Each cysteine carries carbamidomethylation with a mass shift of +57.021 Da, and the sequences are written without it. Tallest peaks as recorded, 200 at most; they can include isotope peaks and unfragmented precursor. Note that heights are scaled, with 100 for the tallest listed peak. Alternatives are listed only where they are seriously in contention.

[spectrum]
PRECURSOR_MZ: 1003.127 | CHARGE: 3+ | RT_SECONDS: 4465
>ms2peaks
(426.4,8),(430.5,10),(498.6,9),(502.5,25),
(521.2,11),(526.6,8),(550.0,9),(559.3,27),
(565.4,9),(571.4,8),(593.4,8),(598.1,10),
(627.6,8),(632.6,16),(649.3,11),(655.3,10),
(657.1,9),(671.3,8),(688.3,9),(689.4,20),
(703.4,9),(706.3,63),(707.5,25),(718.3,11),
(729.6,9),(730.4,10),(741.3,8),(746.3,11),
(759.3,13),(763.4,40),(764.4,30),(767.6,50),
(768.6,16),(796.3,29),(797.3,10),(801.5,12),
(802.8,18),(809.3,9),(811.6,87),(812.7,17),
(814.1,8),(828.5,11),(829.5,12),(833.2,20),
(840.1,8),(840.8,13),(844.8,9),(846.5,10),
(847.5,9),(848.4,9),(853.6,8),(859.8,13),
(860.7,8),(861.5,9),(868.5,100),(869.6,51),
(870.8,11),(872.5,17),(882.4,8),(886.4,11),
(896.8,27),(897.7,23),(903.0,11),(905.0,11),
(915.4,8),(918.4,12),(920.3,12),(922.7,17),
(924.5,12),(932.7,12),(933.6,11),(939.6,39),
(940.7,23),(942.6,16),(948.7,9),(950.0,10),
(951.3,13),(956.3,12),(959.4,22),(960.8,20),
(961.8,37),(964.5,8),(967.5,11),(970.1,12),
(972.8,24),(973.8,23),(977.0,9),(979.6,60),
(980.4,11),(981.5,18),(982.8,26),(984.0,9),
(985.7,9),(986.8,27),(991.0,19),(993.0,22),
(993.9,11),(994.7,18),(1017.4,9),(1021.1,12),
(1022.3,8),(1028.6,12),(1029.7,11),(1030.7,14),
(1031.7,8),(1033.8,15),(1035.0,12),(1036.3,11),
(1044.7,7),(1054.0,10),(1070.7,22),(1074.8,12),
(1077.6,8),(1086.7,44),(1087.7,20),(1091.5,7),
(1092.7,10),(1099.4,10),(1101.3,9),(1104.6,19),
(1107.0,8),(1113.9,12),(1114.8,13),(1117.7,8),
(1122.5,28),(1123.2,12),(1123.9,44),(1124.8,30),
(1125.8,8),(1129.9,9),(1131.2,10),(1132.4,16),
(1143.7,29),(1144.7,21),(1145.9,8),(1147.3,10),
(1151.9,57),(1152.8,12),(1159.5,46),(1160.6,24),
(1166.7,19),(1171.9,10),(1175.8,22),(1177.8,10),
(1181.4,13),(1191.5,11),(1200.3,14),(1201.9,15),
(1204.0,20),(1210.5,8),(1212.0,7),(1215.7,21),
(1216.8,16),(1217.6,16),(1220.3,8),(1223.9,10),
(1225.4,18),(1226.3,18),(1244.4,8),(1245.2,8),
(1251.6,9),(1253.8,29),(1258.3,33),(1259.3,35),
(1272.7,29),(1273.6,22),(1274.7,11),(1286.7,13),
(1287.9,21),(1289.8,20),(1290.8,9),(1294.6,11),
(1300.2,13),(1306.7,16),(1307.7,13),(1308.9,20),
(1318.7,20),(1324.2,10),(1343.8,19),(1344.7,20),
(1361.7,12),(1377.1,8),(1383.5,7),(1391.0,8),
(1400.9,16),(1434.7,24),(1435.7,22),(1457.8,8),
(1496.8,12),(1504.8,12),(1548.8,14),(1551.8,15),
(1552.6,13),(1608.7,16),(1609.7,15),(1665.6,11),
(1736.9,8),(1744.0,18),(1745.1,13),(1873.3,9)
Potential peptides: not identified

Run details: The sample is from Mus musculus. Sample conditions: strain: BALB/c; material: cochlea. Proteolysis: trypsin. Recorded with CID fragmentation (instrument: LTQ Orbitrap Velos). Fragment masses are of low resolution, good to about 0.5 m/z.